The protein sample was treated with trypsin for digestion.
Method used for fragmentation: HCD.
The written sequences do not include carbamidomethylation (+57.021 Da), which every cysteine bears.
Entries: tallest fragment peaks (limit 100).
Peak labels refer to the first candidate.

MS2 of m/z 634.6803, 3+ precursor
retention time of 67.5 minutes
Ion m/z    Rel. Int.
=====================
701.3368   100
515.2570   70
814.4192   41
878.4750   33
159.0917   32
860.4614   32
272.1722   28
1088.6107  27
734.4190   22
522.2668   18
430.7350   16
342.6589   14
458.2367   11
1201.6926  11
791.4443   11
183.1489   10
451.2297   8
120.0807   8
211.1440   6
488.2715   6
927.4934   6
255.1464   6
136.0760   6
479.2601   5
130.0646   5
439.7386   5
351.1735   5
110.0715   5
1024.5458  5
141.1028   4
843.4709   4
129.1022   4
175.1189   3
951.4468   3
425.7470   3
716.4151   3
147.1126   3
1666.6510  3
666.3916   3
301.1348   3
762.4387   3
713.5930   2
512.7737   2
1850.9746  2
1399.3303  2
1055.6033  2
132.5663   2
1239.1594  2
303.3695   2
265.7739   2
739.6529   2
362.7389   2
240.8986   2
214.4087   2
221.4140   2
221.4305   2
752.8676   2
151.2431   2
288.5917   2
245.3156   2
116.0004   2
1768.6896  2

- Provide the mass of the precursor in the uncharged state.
  1901.019 Da; that is (m/z − 1.00728) times 3.

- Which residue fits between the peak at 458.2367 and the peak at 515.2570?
  Gap: 57.0203 | Match: glycine (G) | Residue mass: 57.0215

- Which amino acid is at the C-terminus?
  Arginine, R.

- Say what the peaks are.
  175.1189 -> y1 | 272.1722 -> y2 | 458.2367 -> y4 | 515.2570 -> y5 | 701.3368 -> y6 | 351.1735 -> y6^2+ | 814.4192 -> y7 | 927.4934 -> y8 | 1024.5458 -> y9 | 512.7737 -> y9^2+ | 451.2297 -> b4 | 522.2668 -> b5 | 734.4190 -> b7 | 791.4443 -> b8 | 878.4750 -> b9 | 439.7386 -> b9^2+ | 488.2715 -> b10^2+ | 1088.6107 -> b11 | 1201.6926 -> b12 | 255.1464 -> y2-NH3 | 342.6589 -> y6-NH3^2+ | 716.4151 -> b7-H2O | 860.4614 -> b9-H2O | 430.7350 -> b9-H2O^2+ | 479.2601 -> b10-H2O^2+ | 183.1489 -> internal-PI-CO | 211.1440 -> internal-PI | 110.0715 -> immonium H | 159.0917 -> immonium W

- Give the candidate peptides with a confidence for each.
  - [+42.0106]-ASLHALVGSPIIWGGEPR	confident, 99%

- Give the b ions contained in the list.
  b4, b5, b7, b8, b9, b10, b11 and b12.